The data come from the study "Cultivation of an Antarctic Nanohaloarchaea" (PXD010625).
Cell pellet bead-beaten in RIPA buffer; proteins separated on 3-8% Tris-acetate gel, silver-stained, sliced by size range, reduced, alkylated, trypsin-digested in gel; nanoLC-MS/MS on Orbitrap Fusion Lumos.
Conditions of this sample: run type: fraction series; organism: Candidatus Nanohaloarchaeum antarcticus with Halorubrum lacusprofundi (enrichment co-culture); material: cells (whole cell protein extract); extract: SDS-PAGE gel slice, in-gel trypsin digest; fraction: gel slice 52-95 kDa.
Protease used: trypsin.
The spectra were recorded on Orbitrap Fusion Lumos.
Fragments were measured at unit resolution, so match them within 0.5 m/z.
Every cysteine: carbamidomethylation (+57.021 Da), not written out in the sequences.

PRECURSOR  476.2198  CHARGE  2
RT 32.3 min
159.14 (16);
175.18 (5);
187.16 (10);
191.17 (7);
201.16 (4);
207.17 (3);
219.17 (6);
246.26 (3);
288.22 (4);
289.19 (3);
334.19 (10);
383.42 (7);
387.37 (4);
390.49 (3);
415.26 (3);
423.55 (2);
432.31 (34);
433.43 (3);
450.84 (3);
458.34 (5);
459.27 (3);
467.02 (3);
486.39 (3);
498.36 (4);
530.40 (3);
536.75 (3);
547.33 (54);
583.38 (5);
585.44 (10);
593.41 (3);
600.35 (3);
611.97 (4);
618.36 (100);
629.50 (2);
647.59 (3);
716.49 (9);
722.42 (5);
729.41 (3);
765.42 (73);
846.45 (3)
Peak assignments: {"175.18": "y1", "246.26": "y2", "432.31": "y3", "547.33": "y4", "618.36": "y5", "765.42": "y6", "383.42": "y6^2+", "187.16": "b2", "334.19": "b3", "415.26": "y3-17", "600.35": "y5-18", "433.43": "y3 13C"}
Leading candidate: DAFADWAR (almost certain, 99%)
Modifications: none
Monoisotopic mass: 950.4246 Da
Precursor error: +0.4 ppm
Backbone bonds with an ion: 6 of 7
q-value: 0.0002
Residues the ladder does not order: D1-A2